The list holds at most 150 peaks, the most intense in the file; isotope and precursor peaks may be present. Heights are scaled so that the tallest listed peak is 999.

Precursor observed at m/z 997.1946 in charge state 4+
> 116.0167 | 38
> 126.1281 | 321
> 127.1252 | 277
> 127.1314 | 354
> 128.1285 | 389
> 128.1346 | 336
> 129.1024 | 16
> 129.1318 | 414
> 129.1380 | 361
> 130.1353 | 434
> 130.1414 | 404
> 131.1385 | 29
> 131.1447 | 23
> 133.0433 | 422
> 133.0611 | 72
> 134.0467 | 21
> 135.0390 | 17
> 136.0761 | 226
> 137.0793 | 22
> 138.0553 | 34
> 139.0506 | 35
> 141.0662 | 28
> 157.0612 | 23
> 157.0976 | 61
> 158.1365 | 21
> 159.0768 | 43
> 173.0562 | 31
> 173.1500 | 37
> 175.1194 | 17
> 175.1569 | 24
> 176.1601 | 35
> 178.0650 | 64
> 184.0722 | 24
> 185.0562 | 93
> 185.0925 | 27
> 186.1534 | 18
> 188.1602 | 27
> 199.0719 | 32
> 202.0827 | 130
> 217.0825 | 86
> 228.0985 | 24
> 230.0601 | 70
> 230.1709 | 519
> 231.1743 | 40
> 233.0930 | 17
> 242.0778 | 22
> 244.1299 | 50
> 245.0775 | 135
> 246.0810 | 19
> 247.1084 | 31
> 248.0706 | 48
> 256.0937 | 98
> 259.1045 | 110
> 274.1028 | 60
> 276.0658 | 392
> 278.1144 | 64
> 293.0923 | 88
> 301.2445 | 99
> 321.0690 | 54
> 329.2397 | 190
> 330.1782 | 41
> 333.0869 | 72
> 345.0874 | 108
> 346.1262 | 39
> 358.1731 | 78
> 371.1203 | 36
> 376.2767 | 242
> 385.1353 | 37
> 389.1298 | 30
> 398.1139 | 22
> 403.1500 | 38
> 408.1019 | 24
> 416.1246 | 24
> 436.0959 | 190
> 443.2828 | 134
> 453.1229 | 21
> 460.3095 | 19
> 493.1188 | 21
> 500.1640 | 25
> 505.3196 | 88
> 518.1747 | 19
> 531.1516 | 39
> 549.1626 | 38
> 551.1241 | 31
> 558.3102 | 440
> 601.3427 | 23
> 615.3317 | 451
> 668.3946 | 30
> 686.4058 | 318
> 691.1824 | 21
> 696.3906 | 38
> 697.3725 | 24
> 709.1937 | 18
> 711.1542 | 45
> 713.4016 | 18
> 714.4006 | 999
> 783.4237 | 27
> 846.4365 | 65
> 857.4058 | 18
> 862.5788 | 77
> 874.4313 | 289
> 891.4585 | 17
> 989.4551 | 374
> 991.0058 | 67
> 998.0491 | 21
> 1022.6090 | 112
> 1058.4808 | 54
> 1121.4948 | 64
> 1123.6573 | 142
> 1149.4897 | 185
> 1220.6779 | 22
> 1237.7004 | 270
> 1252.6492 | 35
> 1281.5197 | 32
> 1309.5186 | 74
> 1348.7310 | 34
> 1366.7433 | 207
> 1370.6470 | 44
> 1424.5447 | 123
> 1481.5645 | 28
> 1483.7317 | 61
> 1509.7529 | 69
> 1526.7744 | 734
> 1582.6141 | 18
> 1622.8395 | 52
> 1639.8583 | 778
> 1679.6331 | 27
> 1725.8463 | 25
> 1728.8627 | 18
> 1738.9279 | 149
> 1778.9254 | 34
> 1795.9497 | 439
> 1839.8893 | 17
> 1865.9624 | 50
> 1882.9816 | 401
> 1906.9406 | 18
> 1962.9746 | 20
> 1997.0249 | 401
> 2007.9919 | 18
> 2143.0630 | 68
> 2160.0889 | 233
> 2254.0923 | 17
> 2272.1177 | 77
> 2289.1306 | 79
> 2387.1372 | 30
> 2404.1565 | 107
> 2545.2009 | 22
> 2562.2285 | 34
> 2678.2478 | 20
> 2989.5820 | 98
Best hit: [TMT6plex]-VNDGVC[Carbamidomethyl]DC[Carbamidomethyl]C[Carbamidomethyl]DGTDEYNSGVIC[Carbamidomethyl]ENTC[Carbamidomethyl]K[TMT6plex]EK[TMT6plex] (confidence 0.99)
Modifications: a TMT 6/10/11-plex tag on the N-terminus, carbamidomethylation on C6, carbamidomethylation on C8, carbamidomethylation on C9, carbamidomethylation on C21, carbamidomethylation on C25, a TMT 6/10/11-plex tag on K26 and a TMT 6/10/11-plex tag on K28 | Calculated monoisotopic mass: 3984.7513 Da | Mass error: -0.5 ppm | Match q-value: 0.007 | Protein's organism: Homo sapiens | Precursor neutral mass: 3984.749 Da | Order not fixed by the main ion series: none
Peak labels: b5 714.4006; y9 1639.8583; y8 1526.7744; intact tag 230.1709; b4 615.3317; b3 558.3102; y11 1795.9497; reporter 130.1353; imm(C(cam)) 133.0433; reporter 129.1318; reporter 130.1414; y12 1882.9816; y13 1997.0249; internal C[Carbamidomethyl]D 276.0658; reporter 128.1285; b7 989.4551; reporter 129.1380; reporter 127.1314; reporter 128.1346; reporter 126.1281; a5 686.4058; b6 874.4313; reporter 127.1252; y6 1237.7004; y1 376.2767; y14 2160.0889; imm(Y) 136.0761; y7 1366.7433; internal C[Carbamidomethyl]DC[Carbamidomethyl] 436.0959; b1 329.2397; b8 1149.4897; y10 1738.9279; y5 1123.6573; internal DE 245.0775; b2 443.2828; internal NS 202.0827; b10 1424.5447; y4 1022.6090; internal NSG 259.1045; y16 2404.1565; a1 301.2445; internal DGT-18 256.0937; y2 505.3196; internal TD 217.0825; y15 2289.1306; internal NSGV 358.1731; y15-17 2272.1177; y3 862.5788; b9 1309.5186; internal C[Carbamidomethyl]DG 333.0869; y8-17 1509.7529; y14-17 2143.0630; a6 846.4365; a8 1121.4948; internal YN 278.1144; internal GV 157.0976; internal DGT 274.1028; internal C[Carbamidomethyl]C[Carbamidomethyl] 321.0690; y9-17 1622.8395; internal SGV 244.1299; y12-17 1865.9624; internal C[Carbamidomethyl]D-28 248.0706; internal GT 159.0768; intact tag iso1 231.1743; internal TDE 346.1262; internal GTDE 403.1500; b5-18 696.3906; y7-18 1348.7310; y11-17 1778.9254; y18 2562.2285; a9 1281.5197; internal TD-18 199.0719; internal DG 173.0562; internal DC[Carbamidomethyl]C[Carbamidomethyl]D 551.1241; y16-17 2387.1372; internal DGTD 389.1298; reporter 131.1385; b11 1481.5645; internal GT-18 141.0662; b13-18 1679.6331; b5-17 697.3725; internal NS-18 184.0722; reporter 131.1447; imm(Y) iso1 137.0793; y6-17 1220.6779; y18-17 2545.2009; imm(C(cam)) iso1 134.0467; internal C[Carbamidomethyl]C[Carbamidomethyl]DG 493.1188; internal DE iso1 246.0810; b12 1582.6141; b6-17 857.4058; internal GV-28 129.1024

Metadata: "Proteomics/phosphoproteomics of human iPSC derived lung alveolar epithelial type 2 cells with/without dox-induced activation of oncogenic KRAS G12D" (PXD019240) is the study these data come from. The biological material was derived from Homo sapiens. Experimental condition: strain: iPSC line with NKX2-1 GFP and SFTPC tdTomato reporters; material: iPSC-derived alveolar epithelial type 2 cells; genotype: doxycycline-inducible KRAS G12D in AAVS1; extract: whole proteome; tmt mix: doxycycline vs vehicle. Enzymatic digestion was performed using trypsin. These spectra were measured on Q Exactive HF-X. Fragments with a clear isotope pattern were recalculated as singly charged ions.